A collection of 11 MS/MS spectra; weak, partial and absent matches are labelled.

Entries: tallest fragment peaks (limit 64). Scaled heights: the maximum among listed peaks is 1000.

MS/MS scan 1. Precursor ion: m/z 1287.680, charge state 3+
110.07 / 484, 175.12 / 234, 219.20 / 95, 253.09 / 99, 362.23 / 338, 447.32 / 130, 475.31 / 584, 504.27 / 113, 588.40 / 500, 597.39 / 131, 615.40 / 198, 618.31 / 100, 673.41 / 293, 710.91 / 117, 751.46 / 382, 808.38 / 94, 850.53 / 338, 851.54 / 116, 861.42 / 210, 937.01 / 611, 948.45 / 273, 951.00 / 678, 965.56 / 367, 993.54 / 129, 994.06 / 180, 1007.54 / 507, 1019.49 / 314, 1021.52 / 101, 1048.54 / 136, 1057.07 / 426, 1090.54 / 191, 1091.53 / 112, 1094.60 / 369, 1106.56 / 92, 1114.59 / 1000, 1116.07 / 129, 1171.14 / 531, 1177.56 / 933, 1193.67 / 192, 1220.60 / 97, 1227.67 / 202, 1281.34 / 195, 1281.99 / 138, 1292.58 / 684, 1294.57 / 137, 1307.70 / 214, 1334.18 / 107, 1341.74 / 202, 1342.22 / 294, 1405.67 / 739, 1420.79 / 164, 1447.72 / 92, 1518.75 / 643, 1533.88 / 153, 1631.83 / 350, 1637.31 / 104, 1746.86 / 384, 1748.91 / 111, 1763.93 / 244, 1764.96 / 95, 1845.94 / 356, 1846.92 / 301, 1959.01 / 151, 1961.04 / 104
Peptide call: [iTRAQ8plex]-GLLYVDEVNLLDDHLVDILLDSAASGWNTVER at M+2, probability 99%
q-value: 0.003
Fragment assignments: 175.12 = y1; 504.27 = y4; 618.31 = y5; 861.42 = y7; 948.45 = y8; 1019.49 = y9; 1090.54 = y10; 1177.56 = y11; 1292.58 = y12; 1405.67 = y13; 1518.75 = y14; 1631.83 = y15; 1746.86 = y16; 1845.94 = y17; 1959.01 = y18; 1048.54 = y19++; 1447.72 = y26++; 362.23 = b1; 475.31 = b2; 588.40 = b3; 751.46 = b4; 850.53 = b5; 965.56 = b6; 1094.60 = b7; 1193.67 = b8; 1307.70 = b9; 1420.79 = b10; 1533.88 = b11; 1763.93 = b13; 951.00 = b14++; 1007.54 = b15++; 1057.07 = b16++; 1114.59 = b17++; 1171.14 = b18++; 1227.67 = b19++; 1341.74 = b21++; 447.32 = a2; 1281.34 = prec-NH3+++; 253.09 = int(DH); 110.07 = immonium H

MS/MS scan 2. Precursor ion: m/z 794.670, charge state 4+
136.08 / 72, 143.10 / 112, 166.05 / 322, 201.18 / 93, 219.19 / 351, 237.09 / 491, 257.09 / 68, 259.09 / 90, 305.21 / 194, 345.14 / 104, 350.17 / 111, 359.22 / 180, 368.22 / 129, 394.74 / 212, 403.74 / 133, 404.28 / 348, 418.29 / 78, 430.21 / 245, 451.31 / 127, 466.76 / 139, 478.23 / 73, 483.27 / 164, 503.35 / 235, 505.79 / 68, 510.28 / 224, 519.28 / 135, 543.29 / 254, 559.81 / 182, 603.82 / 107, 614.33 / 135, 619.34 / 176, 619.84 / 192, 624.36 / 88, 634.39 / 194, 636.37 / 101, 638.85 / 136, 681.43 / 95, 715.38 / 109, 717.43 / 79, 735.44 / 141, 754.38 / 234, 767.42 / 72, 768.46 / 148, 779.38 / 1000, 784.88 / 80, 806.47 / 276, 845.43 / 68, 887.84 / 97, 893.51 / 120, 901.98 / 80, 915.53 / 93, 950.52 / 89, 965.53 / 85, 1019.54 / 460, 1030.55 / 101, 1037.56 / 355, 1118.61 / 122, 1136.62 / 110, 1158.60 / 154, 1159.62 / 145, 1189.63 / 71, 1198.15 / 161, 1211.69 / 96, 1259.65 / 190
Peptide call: [iTRAQ8plex]-VVMTASGSVTGADFSTFK[iTRAQ8plex]PGFQIAM[Oxidation] at M+2, probability 99%
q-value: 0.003
Fragment assignments: 166.05 = y1; 237.09 = y2; 350.17 = y3; 478.23 = y4; 779.38 = y7; 1211.69 = y8; 404.28 = b1; 503.35 = b2; 634.39 = b3; 735.44 = b4; 806.47 = b5; 893.51 = b6; 950.52 = b7; 1037.56 = b8; 1136.62 = b9; 1198.15 = b18++; 715.38 = y7-CH4SO; 717.43 = b4-H2O; 1019.54 = b8-H2O; 1118.61 = b9-H2O; 1189.63 = b18-NH3++; 345.14 = int(TGAD); 430.21 = int(PGFQ); 543.29 = int(PGFQI); 614.33 = int(PGFQIA); 681.43 = int(TFK[iTRAQ8plex]); 768.46 = int(STFK[iTRAQ8plex]); 305.21 = whole tag

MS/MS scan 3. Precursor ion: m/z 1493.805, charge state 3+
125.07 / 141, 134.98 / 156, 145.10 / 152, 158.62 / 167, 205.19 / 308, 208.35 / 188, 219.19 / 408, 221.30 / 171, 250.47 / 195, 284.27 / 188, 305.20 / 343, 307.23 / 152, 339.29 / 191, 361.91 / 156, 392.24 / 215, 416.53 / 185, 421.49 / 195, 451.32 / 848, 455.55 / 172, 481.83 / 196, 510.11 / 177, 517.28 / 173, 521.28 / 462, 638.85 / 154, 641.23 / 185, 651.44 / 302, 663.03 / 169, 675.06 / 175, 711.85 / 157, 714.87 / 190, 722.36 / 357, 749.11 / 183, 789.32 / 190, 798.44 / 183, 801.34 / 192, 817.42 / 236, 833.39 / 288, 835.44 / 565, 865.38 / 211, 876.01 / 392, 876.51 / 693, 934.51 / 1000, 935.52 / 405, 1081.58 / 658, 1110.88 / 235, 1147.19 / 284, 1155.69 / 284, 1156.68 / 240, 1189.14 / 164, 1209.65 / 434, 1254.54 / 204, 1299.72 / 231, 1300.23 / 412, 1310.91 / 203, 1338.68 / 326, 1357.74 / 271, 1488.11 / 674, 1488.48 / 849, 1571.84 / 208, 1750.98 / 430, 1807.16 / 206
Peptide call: [iTRAQ8plex]-SEGGSIVFQEQEGIDYAATTVQLPGGERVPFLFTVK[iTRAQ8plex] at M+1, probability 85%
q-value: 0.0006
Fragment assignments: 451.32 = y1; 651.44 = y3; 1155.69 = y7; 1750.98 = y13; 876.01 = y13++; 1299.72 = y21++; 392.24 = b1; 521.28 = b2; 722.36 = b5; 835.44 = b6; 934.51 = b7; 1081.58 = b8; 1209.65 = b9; 1338.68 = b10; 817.42 = b6-H2O; 1300.23 = y21++ iso1

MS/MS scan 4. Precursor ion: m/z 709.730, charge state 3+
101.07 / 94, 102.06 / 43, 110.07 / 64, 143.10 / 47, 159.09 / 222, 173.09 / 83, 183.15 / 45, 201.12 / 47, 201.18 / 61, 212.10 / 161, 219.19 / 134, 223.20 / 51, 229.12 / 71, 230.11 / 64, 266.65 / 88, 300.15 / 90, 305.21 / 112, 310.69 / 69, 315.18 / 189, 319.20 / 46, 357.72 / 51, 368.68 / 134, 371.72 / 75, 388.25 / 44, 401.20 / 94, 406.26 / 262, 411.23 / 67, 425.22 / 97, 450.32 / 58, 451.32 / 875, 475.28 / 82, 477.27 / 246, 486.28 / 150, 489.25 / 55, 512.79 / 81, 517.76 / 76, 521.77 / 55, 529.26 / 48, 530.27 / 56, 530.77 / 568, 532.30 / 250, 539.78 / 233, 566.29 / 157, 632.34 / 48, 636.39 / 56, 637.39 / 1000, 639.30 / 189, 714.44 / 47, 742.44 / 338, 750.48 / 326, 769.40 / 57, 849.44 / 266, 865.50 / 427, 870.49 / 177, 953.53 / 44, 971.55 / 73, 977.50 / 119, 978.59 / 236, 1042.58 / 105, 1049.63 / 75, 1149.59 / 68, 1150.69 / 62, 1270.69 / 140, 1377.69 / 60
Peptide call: [iTRAQ8plex]-TC[Carbamidomethyl]GP[Oxidation]LQTALDLWK[iTRAQ8plex], probability 35%
Fragment assignments: 451.32 = y1; 637.39 = y2; 319.20 = y2++; 750.48 = y3; 865.50 = y4; 978.59 = y5; 1049.63 = y6; 1150.69 = y7; 406.26 = b1; 566.29 = b2; 849.44 = b5; 977.50 = b6; 1149.59 = b8; 1377.69 = b10; 310.69 = y2-NH3++; 173.09 = int(TA); 212.10 = int(QT-H2O); 230.11 = int(QT); 300.15 = int(ALD); 401.20 = int(TALD); 101.07 = immonium Q; 159.09 = immonium W; 305.21 = whole tag

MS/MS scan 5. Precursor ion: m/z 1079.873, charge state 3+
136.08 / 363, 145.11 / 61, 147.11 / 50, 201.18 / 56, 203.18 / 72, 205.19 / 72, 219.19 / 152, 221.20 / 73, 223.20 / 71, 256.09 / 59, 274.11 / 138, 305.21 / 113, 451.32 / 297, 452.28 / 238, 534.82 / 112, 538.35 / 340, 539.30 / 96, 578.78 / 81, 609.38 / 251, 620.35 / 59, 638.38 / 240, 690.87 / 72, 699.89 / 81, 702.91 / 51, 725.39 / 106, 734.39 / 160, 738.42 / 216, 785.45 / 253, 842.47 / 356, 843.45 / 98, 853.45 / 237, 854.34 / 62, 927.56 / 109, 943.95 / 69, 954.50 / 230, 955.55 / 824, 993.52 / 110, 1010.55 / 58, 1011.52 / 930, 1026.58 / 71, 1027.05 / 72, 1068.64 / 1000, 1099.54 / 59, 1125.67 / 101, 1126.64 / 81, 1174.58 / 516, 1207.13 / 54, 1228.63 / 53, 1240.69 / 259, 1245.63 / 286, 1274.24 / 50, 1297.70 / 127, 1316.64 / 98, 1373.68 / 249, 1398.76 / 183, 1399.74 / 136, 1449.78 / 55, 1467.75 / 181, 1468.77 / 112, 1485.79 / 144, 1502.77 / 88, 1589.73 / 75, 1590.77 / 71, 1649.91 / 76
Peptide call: [iTRAQ8plex]-FSVFGLIGDGTSYSEGAAYGTDQ[Deamidated]ASK[iTRAQ8plex], probability 99%
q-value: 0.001
Fragment assignments: 451.32 = y1; 538.35 = y2; 609.38 = y3; 738.42 = y4; 853.45 = y5; 954.50 = y6; 1011.52 = y7; 1174.58 = y8; 1245.63 = y9; 1316.64 = y10; 1373.68 = y11; 1589.73 = y13; 452.28 = b1; 539.30 = b2; 638.38 = b3; 785.45 = b4; 842.47 = b5; 955.55 = b6; 1068.64 = b7; 1125.67 = b8; 1240.69 = b9; 1297.70 = b10; 1398.76 = b11; 1485.79 = b12; 993.52 = y7-H2O; 578.78 = y8-H2O++; 927.56 = a6; 136.08 = immonium Y

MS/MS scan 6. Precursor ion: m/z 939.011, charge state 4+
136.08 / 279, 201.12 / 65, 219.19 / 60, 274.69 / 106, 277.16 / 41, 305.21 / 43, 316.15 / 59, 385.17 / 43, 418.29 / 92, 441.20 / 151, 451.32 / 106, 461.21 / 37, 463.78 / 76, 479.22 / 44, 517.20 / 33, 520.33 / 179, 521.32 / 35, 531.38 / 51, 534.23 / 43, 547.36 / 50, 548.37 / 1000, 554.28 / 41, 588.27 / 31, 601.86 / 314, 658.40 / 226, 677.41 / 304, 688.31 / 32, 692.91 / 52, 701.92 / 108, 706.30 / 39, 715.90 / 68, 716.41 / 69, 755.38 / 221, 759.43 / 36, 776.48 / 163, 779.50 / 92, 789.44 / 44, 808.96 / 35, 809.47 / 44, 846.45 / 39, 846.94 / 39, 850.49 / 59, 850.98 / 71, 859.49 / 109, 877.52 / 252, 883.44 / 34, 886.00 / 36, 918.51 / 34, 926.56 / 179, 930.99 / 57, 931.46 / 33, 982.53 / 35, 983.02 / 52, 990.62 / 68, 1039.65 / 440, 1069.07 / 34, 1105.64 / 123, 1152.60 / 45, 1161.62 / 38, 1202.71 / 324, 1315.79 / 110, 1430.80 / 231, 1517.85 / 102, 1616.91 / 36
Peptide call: [iTRAQ8plex]-ILTFFLYLSDVTAGGGTNFPDLDITVEPK[iTRAQ8plex] at M+1, probability 90% / [iTRAQ8plex]-ILTFFLYLSDVTAGGGTN[Deamidated]FPDLDITVEPK[iTRAQ8plex], probability 5%
The 1 Da shift has two readings: isotope or deamidation.
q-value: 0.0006
Fragment assignments (best match): 451.32 = y1; 548.37 = y2; 274.69 = y2++; 677.41 = y3; 776.48 = y4; 877.52 = y5; 990.62 = y6; 1105.64 = y7; 1430.80 = y10; 715.90 = y10++; 789.44 = y11++; 846.45 = y12++; 982.53 = y16++; 418.29 = b1; 531.38 = b2; 779.50 = b4; 926.56 = b5; 1039.65 = b6; 1202.71 = b7; 1315.79 = b8; 1517.85 = b10; 1616.91 = b11; 201.12 = int(LS); 277.16 = int(LY); 316.15 = int(LSD); 441.20 = int(PDLD); 136.08 = immonium Y; 305.21 = whole tag; 716.41 = y10++ iso1; 983.02 = y16++ iso1

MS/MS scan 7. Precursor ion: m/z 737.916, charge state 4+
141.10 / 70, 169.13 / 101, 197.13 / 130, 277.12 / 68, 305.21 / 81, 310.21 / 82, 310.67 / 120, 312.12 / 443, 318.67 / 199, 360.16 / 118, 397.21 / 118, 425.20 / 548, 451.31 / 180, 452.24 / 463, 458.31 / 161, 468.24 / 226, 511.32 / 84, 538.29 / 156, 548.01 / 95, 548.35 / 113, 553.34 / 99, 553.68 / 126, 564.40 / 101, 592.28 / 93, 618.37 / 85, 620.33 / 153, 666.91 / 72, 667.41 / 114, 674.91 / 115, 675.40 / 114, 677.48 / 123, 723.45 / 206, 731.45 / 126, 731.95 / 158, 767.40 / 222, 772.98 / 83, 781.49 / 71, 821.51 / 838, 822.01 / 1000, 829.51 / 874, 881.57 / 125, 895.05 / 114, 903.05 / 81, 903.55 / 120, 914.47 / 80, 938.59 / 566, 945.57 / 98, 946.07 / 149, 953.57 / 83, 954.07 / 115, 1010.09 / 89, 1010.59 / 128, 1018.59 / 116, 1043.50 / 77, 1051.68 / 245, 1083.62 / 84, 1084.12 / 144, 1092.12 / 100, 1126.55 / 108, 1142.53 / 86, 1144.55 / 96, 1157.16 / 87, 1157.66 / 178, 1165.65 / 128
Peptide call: [iTRAQ8plex]-M[Oxidation]PAFFETFP[Oxidation]VILVDK[iTRAQ8plex]DGIIR, probability 45%
Fragment assignments: 458.31 = y4; 666.91 = y9++; 723.45 = y10++; 772.98 = y11++; 829.51 = y12++; 553.34 = y12+++; 903.05 = y13++; 953.57 = y14++; 452.24 = b1; 620.33 = b3; 767.40 = b4; 914.47 = b5; 1043.50 = b6; 1144.55 = b7; 1126.55 = b7-H2O; 305.21 = whole tag; 553.68 = y12+++ iso1; 667.41 = y9++ iso1; 903.55 = y13++ iso1; 954.07 = y14++ iso1

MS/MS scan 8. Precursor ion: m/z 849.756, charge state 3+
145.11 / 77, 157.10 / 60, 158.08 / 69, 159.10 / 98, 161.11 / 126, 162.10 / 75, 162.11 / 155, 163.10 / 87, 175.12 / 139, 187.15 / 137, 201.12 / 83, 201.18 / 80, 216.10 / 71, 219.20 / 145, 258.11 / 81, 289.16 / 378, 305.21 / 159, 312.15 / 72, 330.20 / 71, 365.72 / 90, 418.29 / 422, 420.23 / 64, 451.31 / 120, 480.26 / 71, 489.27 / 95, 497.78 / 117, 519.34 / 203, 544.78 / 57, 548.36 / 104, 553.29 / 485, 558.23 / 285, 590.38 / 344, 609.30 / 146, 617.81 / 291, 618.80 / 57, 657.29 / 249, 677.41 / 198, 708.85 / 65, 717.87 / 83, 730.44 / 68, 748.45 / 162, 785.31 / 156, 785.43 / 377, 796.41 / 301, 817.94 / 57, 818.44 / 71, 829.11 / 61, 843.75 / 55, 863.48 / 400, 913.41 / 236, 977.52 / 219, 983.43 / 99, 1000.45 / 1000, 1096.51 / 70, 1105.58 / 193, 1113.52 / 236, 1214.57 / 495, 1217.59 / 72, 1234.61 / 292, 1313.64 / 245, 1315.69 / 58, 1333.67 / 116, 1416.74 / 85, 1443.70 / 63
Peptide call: [iTRAQ8plex]-LTASADNQEVTISQQVDGD[Dehydrated]NR, probability 45% / [iTRAQ8plex]-LTASADNQEVTISQQVD[Dehydrated]GDNR, probability 45%
Too few site-determining ions to place the modification firmly.
Fragment assignments (best match): 175.12 = y1; 289.16 = y2; 558.23 = y5; 657.29 = y6; 913.41 = y8; 1000.45 = y9; 1113.52 = y10; 1214.57 = y11; 1313.64 = y12; 418.29 = b1; 519.34 = b2; 590.38 = b3; 677.41 = b4; 748.45 = b5; 863.48 = b6; 977.52 = b7; 1105.58 = b8; 1234.61 = b9; 1333.67 = b10; 983.43 = y9-NH3; 1096.51 = y10-NH3; 730.44 = b5-H2O; 1217.59 = b9-NH3; 1315.69 = b10-H2O; 1416.74 = b11-H2O; 843.75 = prec-H2O+++; 201.12 = int(VT); 216.10 = int(SQ); 258.11 = int(QE); 305.21 = whole tag

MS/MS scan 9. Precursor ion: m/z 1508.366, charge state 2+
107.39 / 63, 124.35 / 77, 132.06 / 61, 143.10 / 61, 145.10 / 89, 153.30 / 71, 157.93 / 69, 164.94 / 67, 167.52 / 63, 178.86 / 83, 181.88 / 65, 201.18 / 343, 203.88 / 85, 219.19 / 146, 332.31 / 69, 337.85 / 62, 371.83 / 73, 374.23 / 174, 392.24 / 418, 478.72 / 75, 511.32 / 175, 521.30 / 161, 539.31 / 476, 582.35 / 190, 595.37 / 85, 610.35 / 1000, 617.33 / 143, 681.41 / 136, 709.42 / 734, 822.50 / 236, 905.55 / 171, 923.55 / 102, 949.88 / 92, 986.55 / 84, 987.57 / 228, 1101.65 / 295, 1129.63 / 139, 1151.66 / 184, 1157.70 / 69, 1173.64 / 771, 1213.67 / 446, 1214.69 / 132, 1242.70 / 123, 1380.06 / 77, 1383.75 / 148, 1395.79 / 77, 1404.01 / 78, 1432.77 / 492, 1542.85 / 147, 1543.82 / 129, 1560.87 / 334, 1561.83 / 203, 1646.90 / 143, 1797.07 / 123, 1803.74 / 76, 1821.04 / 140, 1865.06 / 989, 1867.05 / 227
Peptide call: [iTRAQ8plex]-SFAVLTLDPALTVAVPEGTVISGK[iTRAQ8plex], carrying a sodium ion in place of a proton (+21.982 Da) at an undetermined site, probability 40%
Fragment assignments: 595.37 = y3; 1213.67 = y9; 1865.06 = y16; 392.24 = b1; 539.31 = b2; 610.35 = b3; 709.42 = b4; 822.50 = b5; 923.55 = b6; 1151.66 = b8; 521.30 = b2-H2O; 511.32 = a2; 582.35 = a3

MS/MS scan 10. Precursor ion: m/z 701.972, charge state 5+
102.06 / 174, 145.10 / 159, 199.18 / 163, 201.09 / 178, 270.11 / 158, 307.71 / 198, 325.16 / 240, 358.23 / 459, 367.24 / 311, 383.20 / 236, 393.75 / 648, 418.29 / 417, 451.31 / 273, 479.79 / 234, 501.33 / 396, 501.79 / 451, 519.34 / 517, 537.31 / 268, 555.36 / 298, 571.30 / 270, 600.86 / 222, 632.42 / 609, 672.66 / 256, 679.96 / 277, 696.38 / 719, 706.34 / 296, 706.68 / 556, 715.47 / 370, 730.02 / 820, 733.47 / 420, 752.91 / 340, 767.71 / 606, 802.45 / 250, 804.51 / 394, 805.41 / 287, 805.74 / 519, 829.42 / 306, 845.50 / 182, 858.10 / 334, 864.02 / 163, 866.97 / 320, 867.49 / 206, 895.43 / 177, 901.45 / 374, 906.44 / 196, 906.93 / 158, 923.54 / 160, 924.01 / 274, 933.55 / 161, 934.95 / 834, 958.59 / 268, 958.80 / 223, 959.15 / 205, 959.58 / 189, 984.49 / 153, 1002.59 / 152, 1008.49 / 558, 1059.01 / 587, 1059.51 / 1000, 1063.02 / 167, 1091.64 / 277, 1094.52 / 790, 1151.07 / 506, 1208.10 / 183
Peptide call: [iTRAQ8plex]-LTLTAESAILATFGGETHRIDGM[Oxidation]DEPLGLR at M+1, probability 85%
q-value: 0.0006
Fragment assignments: 555.36 = y5; 906.44 = y16++; 934.95 = y17++; 1008.49 = y18++; 672.66 = y18+++; 1059.01 = y19++; 706.34 = y19+++; 1094.52 = y20++; 730.02 = y20+++; 1151.07 = y21++; 767.71 = y21+++; 805.41 = y22+++; 858.10 = y24+++; 418.29 = b1; 519.34 = b2; 632.42 = b3; 733.47 = b4; 804.51 = b5; 933.55 = b6; 1091.64 = b8; 501.33 = b2-H2O; 715.47 = b4-H2O; 1002.59 = b7-H2O; 201.09 = int(AE); 102.06 = immonium E; 706.68 = y19+++ iso1; 805.74 = y22+++ iso1; 1059.51 = y19++ iso1

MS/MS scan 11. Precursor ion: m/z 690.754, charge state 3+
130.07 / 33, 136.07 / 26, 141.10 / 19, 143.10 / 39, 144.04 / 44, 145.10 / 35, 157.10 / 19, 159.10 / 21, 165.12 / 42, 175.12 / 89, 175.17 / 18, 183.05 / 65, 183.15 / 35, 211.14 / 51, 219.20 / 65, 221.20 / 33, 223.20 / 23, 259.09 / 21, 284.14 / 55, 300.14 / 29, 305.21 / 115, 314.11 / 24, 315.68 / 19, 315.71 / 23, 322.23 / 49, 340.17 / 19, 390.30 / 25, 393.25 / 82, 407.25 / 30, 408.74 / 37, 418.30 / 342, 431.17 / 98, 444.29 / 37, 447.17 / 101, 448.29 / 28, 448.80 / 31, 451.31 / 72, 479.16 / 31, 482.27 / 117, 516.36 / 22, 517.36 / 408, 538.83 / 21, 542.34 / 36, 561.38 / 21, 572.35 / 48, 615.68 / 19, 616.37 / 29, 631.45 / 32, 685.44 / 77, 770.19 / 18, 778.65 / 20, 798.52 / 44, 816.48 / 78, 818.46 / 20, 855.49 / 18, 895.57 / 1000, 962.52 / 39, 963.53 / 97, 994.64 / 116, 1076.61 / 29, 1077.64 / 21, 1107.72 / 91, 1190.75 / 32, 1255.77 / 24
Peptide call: [iTRAQ8plex]-IVPW[Oxidation]M[Oxidation]IVPLIQGVLR, probability 45% / [iTRAQ8plex]-IVP[Oxidation]WM[Oxidation]IVPLIQGVLR, probability 30%
Too few site-determining ions to place the modification firmly.
Fragment assignments (best match): 175.12 = y1; 444.29 = y4; 572.35 = y5; 685.44 = y6; 798.52 = y7; 895.57 = y8; 448.29 = y8++; 994.64 = y9; 1107.72 = y10; 418.30 = b1; 517.36 = b2; 816.48 = b4; 963.53 = b5; 1076.61 = b6; 818.46 = y14-NH3++; 390.30 = a1; 157.10 = int(GV); 183.15 = int(PL-CO); 211.14 = int(PL); 300.14 = int(PW[Oxidation]); 447.17 = int(PW[Oxidation]M[Oxidation]); 305.21 = whole tag

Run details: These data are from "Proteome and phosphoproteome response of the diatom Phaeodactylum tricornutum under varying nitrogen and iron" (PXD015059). The material is from Phaeodactylum tricornutum. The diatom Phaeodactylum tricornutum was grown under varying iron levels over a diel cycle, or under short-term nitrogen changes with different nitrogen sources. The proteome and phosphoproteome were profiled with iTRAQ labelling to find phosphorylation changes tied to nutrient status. Proteolysis: trypsin. For these measurements the instrument was LTQ Orbitrap Velos.